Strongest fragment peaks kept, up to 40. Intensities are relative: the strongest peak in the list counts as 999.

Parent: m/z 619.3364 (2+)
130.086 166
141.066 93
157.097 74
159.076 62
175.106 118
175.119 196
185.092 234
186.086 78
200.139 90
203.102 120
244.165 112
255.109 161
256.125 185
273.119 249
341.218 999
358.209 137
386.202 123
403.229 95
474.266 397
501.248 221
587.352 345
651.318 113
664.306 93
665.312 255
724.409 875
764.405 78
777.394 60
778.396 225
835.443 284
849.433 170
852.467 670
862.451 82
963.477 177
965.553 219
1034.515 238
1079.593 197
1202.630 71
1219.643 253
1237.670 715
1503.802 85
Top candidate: GTNIQHIALDR
Confidence: very strong, 99%
Other contenders: nothing close
Modifications: none; Molecular formula: C52H88N18O17; Calculated mass: 1236.6575 Da; Error: +0.6 ppm; Explained intensity: 55%; Bond coverage: 8 of 10; Neutral mass: 1236.658 Da; Residues the ladder does not order: G1-T2, L9-D10
What each peak is:
130.086 166 ?
141.066 93 b2-H2O
157.097 74 ?
159.076 62 b2
175.106 118 ?
175.119 196 y1
185.092 234 ?
186.086 78 ?
200.139 90 ?
203.102 120 ?
244.165 112 ?
255.109 161 b3-H2O
256.125 185 ?
273.119 249 b3
341.218 999 ?
358.209 137 a4
386.202 123 b4
403.229 95 y3
474.266 397 y4
501.248 221 ?
587.352 345 y5
651.318 113 b6
664.306 93 ?
665.312 255 ?
724.409 875 y6
764.405 78 b7
777.394 60 ?
778.396 225 ?
835.443 284 b8
849.433 170 ?
852.467 670 y7
862.451 82 ?
963.477 177 ?
965.553 219 y8
1034.515 238 ?
1079.593 197 y9
1202.630 71 ?
1219.643 253 ?
1237.670 715 prec
1503.802 85 ?

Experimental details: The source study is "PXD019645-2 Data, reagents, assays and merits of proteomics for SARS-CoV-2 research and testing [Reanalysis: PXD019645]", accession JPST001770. The proteins underwent trypsin digestion. What were the spectra measured on? Orbitrap Fusion Lumos.